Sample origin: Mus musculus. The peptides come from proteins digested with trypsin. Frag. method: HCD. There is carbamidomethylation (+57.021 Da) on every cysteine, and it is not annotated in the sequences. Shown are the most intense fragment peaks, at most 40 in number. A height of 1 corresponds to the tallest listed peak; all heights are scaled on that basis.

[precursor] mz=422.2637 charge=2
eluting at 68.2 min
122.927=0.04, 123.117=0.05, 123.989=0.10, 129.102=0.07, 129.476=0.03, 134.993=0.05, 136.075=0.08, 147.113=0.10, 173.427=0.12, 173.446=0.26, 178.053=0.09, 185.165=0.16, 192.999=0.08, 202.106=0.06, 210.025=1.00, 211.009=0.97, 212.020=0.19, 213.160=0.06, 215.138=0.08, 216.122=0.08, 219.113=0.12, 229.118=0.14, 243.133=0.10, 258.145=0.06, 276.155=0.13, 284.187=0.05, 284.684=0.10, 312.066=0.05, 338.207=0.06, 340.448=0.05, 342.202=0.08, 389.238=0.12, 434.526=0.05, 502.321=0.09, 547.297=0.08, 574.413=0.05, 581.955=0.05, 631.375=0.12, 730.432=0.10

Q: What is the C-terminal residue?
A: Lysine (K)

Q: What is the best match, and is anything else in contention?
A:
* IVEILEK | 0.95

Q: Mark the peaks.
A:
* 129.102 = y1-H2O
* 147.113 = y1
* 185.165 = a2
* 213.160 = b2
* 258.145 = y2-H2O
* 276.155 = y2
* 342.202 = b3
* 389.238 = y3
* 502.321 = y4
* 631.375 = y5
* 730.432 = y6

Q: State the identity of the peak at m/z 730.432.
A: The m/z 730.432 peak is y6, meaning the last 6 residues (VEILEK), charge 1+.